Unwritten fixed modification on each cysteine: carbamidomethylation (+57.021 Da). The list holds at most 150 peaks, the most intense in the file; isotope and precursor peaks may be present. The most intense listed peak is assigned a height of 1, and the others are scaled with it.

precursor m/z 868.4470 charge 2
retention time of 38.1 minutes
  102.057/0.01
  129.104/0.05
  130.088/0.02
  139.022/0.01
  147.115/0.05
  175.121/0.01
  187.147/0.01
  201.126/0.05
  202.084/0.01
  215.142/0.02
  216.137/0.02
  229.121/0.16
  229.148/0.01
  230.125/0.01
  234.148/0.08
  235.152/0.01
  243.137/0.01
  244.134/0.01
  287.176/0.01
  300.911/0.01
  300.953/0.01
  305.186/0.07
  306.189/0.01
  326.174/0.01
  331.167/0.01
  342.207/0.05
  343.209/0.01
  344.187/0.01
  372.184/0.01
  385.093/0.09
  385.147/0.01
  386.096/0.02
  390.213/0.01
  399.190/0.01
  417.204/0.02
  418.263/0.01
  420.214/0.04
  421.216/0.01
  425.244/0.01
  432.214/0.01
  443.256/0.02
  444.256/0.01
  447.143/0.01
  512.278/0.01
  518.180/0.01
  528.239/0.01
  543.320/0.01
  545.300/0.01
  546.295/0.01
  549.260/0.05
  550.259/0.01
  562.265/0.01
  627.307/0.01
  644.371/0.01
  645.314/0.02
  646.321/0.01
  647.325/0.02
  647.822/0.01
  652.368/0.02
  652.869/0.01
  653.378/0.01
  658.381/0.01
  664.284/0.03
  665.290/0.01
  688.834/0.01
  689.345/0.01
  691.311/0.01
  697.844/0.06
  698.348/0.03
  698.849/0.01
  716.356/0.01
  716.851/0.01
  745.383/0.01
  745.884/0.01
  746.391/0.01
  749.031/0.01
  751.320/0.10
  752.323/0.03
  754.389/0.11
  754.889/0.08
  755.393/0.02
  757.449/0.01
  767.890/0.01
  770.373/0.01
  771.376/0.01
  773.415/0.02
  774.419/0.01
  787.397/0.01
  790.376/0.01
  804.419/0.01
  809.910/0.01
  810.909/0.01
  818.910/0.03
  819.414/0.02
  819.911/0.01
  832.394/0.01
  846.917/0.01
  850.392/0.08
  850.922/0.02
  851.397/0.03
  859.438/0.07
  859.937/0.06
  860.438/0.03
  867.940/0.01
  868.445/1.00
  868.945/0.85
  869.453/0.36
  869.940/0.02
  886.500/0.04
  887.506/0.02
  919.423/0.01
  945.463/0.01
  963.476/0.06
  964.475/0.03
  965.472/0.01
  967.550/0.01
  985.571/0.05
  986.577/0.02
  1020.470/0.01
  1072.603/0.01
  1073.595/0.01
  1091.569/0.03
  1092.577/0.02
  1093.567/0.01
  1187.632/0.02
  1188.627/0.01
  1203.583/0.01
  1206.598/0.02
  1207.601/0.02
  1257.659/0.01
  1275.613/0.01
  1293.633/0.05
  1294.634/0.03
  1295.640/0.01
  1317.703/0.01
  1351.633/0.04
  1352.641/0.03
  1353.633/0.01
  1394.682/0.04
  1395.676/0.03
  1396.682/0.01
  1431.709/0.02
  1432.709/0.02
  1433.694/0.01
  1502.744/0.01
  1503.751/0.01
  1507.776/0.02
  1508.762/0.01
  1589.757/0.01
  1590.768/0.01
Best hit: VELTSDKLVSDEDASK
How sure: near certain
Mods: none
Elemental formula: C72H122N18O31
Theoretical neutral mass: 1734.8523 Da
Share of listed intensity explained: 89%
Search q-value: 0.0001
Protein match: Anaerobic ribonucleoside-triphosphate reductase (nrdD, A0AAW9K2U6)
Location: 2-17
Organism: Carnobacterium maltaromaticum
Peaks accounted for: 102.057 imm. E, 129.104 y1-H2O, 130.088 y1-NH3, 147.115 y1, 187.147 LT-CO internal, 201.126 a2, 215.142 LT internal, 216.137 y2-H2O, 229.121 b2, 230.125 b2 iso1, 234.148 y2, 235.152 y2 iso1, 243.137 EL internal, 244.134 DK internal, 287.176 y3-H2O, 305.186 y3, 306.189 y3 iso1, 326.174 ELT-H2O internal, 331.167 SDK internal, 342.207 b3, 343.209 b3 iso1, 344.187 ELT internal, 417.204 LTSD internal, 420.214 y4, 421.216 y4 iso1, 425.244 b4-H2O, 432.214 TSDK internal, 443.256 b4, 444.256 b4 iso1, 447.143 SDED internal, 512.278 b5-H2O, 546.295 y10 2+, 549.260 y5, 550.259 y5 iso1, 627.307 b6-H2O, 645.314 b6, 646.321 b6 iso1, 647.325 y12 2+, 647.822 y12 2+ iso1, 664.284 y6, 665.290 y6 iso1, 688.834 y13-H2O 2+, 697.844 y13 2+, 698.348 y13 2+ iso1, 698.849 y13 2+ iso2, 716.356 b13 2+, 716.851 b13 2+ iso1, 745.383 y14-H2O 2+, 745.884 y14-H2O 2+ iso1, 746.391 y14-H2O 2+ iso2, 751.320 y7, 752.323 y7 iso1, 754.389 y14 2+, 754.889 y14 2+ iso1, 755.393 y14 2+ iso2, 773.415 b7, 774.419 b7 iso1, 809.910 y15-H2O 2+, 818.910 y15 2+, 819.414 y15 2+ iso1, 819.911 y15 2+ iso2, 850.392 y8, 851.397 y8 iso1, 859.438 p-H2O 2+, 859.937 p-H2O 2+ iso1, 860.438 p-H2O 2+ iso2, 868.445 p 2+, 868.945 p 2+ iso1, 869.453 p 2+ iso2, 886.500 b8, 887.506 b8 iso1, 945.463 y9-H2O, 963.476 y9, 964.475 y9 iso1, 965.472 y9 iso2, 967.550 b9-H2O, 985.571 b9, 986.577 b9 iso1, 1072.603 b10, 1091.569 y10, 1092.577 y10 iso1, 1187.632 b11, 1188.627 b11 iso1, 1206.598 y11, 1207.601 y11 iso1, 1275.613 y12-H2O, 1293.633 y12, 1294.634 y12 iso1, 1295.640 y12 iso2, 1394.682 y13, 1395.676 y13 iso1, 1396.682 y13 iso2, 1431.709 b13, 1432.709 b13 iso1, 1502.744 b14, 1503.751 b14 iso1, 1507.776 y14

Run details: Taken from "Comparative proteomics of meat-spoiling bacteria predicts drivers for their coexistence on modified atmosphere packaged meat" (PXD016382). Recorded for this sample: material: bacterial cells; medium: meat simulation medium; time: exponential growth phase. For digestion, trypsin was used. Acquisition: HCD on Q Exactive HF-X.